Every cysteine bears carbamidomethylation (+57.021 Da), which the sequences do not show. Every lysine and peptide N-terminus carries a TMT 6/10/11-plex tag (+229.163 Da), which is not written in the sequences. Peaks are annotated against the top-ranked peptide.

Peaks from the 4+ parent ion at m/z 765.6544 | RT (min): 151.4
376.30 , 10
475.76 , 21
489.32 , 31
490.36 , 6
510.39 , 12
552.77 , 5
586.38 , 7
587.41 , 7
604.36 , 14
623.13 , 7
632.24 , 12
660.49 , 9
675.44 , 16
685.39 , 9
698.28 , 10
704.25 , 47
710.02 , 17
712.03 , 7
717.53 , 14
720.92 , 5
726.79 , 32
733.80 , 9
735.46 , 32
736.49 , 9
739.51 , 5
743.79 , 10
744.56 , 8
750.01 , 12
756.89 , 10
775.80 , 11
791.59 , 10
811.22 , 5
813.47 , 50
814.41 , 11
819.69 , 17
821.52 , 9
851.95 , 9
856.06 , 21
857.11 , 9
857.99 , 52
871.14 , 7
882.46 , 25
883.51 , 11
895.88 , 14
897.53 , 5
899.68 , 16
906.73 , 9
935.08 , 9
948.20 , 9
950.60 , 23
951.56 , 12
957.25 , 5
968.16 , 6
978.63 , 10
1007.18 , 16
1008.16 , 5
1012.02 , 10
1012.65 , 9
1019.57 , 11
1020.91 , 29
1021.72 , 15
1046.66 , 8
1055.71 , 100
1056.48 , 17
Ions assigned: 376.30 (y1), 489.32 (y2), 604.36 (y3), 735.46 (y4), 882.46 (y5), 1019.57 (y6), 510.39 (y6^2), 675.44 (y9^2), 821.52 (y11^2), 871.14 (y12^2), 899.68 (y13^2), 935.08 (y14^2), 978.63 (y15^2), 1007.18 (y16^2), 1055.71 (y17^2), 704.25 (y17^3), 685.39 (b5), 813.47 (b6), 950.60 (b7), 475.76 (b7^2), 552.77 (b9^2), 660.49 (b12^2), 710.02 (b13^2), 791.59 (b14^2), 856.06 (b15^2), 957.25 (b17^2), 1020.91 (b18^2), 726.79 (b19^3), 857.99 (b22^3), 1046.66 (y17-H2O^2), 897.53 (b16-H2O^2), 1012.02 (b18-H2O^2), 906.73 (b16^2 or y23^3), 490.36 (y2 isotope), 736.49 (y4 isotope), 814.41 (b6 isotope), 883.51 (y5 isotope), 951.56 (b7 isotope)
Assignment: LVSGVQHPGSAGVYETTQHFMDIK
ID confidence: firm
Mods: only the fixed ones; Theoretical neutral mass: 3058.5952 Da; Matched intensity: 74%; Bonds covered: 18 of 23; Species: Rattus norvegicus

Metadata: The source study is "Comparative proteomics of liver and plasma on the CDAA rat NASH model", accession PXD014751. The biological material was derived from Rattus norvegicus. Sample details: strain: Han Wistar (RjHan:WI); time: 12 weeks on diet; diet: CDAA and CSAA animals mixed in one TMT plex. For digestion, trypsin was used. Mass spectrometer Orbitrap Fusion Lumos, fragmentation CID. MS2 resolution: low (0.5 m/z tolerance).